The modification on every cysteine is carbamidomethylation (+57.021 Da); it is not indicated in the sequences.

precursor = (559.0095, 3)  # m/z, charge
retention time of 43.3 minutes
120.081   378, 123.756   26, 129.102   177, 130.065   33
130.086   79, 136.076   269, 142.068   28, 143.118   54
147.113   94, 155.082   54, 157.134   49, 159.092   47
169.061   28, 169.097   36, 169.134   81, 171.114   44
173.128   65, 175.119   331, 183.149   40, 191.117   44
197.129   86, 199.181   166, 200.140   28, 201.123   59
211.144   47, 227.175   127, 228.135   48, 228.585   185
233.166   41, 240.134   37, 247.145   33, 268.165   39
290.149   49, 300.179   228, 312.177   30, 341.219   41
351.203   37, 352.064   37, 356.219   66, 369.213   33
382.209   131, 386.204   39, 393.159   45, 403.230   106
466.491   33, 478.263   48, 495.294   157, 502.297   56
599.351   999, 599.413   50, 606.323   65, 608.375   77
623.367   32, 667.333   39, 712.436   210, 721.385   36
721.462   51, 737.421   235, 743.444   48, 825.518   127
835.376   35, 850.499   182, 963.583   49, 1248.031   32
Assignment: ILEPGLNILIPVLDR
Match confidence: 99%
Mods: none
Elemental formula: C78H135N19O21
Monoisotopic mass: 1674.0080 Da
Intensity explained: 62%
Cleavages seen: 10 of 14
Protein: Stomatin-like protein 2, mitochondrial (STOML2, Q9UJZ1)
Residues: 58-72
Taxon: Homo sapiens
Neutral mass: 1674.007 Da
Residues whose order the peaks leave open: P4-N7
Ions assigned:
mz,ion
143.118,GL-CO internal
155.082,PG internal
169.134,PV-CO internal
171.114,GL internal
175.119,y1
183.149,IP-CO internal
197.129,PV internal
199.181,a2
200.140,LN-CO internal
211.144,IP internal
227.175,b2
228.135,LN internal
268.165,PGL internal
290.149,y2
300.179,y5(2+)
341.219,LNI internal
356.219,b3
382.209,PGLN internal
386.204,y3-NH3
403.230,y3
495.294,PGLNI internal
502.297,y4
599.351,y5
608.375,PGLNIL internal
712.436,y6
737.421,b7
825.518,y7
850.499,b8
963.583,b9

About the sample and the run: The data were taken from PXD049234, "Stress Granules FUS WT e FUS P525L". Taxon: Homo sapiens. Digest: trypsin. Data were collected with HCD fragmentation on Orbitrap Exploris 480.